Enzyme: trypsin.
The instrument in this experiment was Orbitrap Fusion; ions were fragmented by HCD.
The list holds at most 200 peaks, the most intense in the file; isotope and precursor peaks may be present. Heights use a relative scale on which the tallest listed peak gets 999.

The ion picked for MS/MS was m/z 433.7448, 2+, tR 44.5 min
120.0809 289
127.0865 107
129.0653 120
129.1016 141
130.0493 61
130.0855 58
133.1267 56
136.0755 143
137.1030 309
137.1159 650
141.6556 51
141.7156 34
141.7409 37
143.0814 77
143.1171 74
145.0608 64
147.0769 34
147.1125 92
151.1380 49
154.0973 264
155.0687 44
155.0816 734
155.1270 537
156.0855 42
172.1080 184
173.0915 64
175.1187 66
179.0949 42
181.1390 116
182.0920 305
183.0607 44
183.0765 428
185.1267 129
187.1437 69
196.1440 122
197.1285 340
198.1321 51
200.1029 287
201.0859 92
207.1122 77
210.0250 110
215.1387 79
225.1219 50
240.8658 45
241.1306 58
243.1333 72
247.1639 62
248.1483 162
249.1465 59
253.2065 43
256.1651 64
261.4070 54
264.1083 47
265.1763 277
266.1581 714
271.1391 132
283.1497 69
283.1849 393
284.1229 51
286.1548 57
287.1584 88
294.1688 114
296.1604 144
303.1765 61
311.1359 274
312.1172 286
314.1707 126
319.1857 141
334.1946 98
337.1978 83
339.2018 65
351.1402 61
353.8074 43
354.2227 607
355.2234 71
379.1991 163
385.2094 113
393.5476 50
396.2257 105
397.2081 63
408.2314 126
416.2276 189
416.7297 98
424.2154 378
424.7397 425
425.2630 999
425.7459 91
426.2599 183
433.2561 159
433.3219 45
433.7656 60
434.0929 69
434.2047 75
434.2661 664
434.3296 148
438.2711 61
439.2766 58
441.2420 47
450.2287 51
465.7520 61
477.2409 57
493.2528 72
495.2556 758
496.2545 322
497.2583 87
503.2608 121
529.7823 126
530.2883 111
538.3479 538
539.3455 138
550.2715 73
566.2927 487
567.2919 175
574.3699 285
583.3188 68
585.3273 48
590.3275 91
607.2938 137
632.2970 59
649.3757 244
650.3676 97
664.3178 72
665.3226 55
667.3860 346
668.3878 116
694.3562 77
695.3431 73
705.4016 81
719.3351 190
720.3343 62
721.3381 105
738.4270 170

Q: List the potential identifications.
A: QAELAAQK(+8) - 0.99

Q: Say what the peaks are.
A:
425.2630  y4
495.2556  b5-H2O
266.1581  y2-NH3
137.1159  y1-H2O
354.2227  y3
538.3479  y5
155.1270  y1
566.2927  b6-H2O
183.0765  b2-NH3
424.7397  p-H2O(2+)
283.1849  y2
424.2154  b4-H2O
667.3860  y6
496.2545  b5-H2O 13C
182.0920  b2-H2O
200.1029  b2
312.1172  b3-NH3
265.1763  y2-H2O
311.1359  b3-H2O
649.3757  y6-H2O
172.1080  a2
567.2919  b6-H2O 13C
738.4270  y7
296.1604  int. AEL-H2O
271.1391  int. AAQ
185.1267  int. LA
408.2314  y4-NH3
314.1707  int. AEL
668.3878  y6 13C
385.2094  int. AELA
334.1946  y6(2+)
650.3676  y6-NH3
201.0859  int. AE
497.2583  b5-H2O 13C2
337.1978  y3-NH3
215.1387  int. EL-CO
694.3562  b7-H2O
143.0814  int. AA
695.3431  b7-NH3
243.1333  int. EL
355.2234  y3 13C
173.0915  int. AE-CO
256.1651  int. LAA
225.1219  int. EL-H2O

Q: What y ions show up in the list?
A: y1, y2, y3, y4, y5, y6 and y7.

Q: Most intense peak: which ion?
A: The ion y4 accounts for m/z 425.2630: the last 4 residues (AAQK), charge 1+.

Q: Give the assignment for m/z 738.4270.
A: At m/z 738.4270: y7, corresponding to the last 7 residues (AELAAQK), charge 1+.